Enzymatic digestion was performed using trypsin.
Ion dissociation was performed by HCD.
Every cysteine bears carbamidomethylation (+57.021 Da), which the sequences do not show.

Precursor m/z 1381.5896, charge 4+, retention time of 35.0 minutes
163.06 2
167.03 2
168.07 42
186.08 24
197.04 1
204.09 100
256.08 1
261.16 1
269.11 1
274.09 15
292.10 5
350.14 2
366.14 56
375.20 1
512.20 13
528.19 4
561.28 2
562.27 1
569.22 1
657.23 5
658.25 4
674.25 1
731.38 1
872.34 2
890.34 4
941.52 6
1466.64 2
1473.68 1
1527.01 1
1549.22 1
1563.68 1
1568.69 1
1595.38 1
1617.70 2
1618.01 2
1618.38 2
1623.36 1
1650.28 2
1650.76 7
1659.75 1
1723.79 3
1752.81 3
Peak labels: -
Best candidate: unknown